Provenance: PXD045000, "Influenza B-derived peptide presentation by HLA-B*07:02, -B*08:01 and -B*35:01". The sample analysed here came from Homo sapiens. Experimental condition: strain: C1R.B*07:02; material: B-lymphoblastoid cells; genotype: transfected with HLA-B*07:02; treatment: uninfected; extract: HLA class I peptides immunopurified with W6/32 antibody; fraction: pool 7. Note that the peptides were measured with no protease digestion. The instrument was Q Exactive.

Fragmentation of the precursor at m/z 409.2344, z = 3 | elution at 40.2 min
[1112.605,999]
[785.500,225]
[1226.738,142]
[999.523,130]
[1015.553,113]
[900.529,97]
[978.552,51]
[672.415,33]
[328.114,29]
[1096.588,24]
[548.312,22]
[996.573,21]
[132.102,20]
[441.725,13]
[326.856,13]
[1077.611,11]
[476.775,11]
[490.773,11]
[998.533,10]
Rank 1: LPDDIRREVL, firm
Mods: none
Formula: C53H92N16O17
Precursor error: -1.0 ppm
Intensity explained: 77%
Backbone bonds with an ion: 6 of 9
Protein: E3 ubiquitin-protein ligase HUWE1 (HUWE1, Q7Z6Z7)
Species: Homo sapiens
Order taken from the database: R6-V9
Peak assignments: {"y9": 1112.605, "y6": 785.500, "y8": 1015.553, "y7": 900.529, "y5": 672.415, "internal PDD": 328.114, "y1": 132.102, "y8-NH3": 998.533}